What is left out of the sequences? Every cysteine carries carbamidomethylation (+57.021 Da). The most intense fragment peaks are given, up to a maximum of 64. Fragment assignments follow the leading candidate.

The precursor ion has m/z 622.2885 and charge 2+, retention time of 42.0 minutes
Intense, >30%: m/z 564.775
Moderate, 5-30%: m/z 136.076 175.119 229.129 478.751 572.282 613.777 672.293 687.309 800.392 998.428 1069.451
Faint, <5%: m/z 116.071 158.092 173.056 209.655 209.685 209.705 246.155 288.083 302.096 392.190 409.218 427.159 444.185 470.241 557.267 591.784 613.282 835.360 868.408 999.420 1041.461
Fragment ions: {"175.119": "y1", "246.155": "y2", "409.218": "y3", "572.282": "y4", "687.309": "y5", "800.392": "y6", "478.751": "y7 2+", "564.775": "y9 2+", "173.056": "b2", "288.083": "b3", "444.185": "b4", "557.267": "b5", "672.293": "b6", "835.360": "b7", "998.428": "b8", "1069.451": "b9", "158.092": "y1-NH3", "229.129": "y2-NH3", "392.190": "y3-NH3", "470.241": "y7-NH3 2+", "427.159": "b4-NH3", "1041.461": "a9", "613.282": "precursor-H2O 2+", "613.777": "precursor-NH3 2+", "136.076": "immonium Y"}
Best candidate: DGDRIDYYAR
Probability: 99%
Theoretical neutral mass: 1242.5629 Da | Error: -0.4 ppm | Matched intensity: 95% | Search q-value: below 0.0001 | Measured neutral mass: 1242.562 Da | Residues the ladder does not order: none

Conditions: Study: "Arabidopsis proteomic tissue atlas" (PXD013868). This sample is of Arabidopsis thaliana origin. Atlas of the proteome and phosphoproteome of 30 tissues of Arabidopsis thaliana Col-0, with protein complex profiling by size-exclusion chromatography in leaf, flower and root, and a seed protein chase experiment with cycloheximide or MG132 over 8 to 24 h. Each sample was deeply fractionated offline, so runs are fractions of samples. Sample conditions: strain: Columbia-0; genotype: wild type. Peptides were produced with trypsin as the protease. The fragmentation method was HCD, and the measurements were made on Q Exactive HF.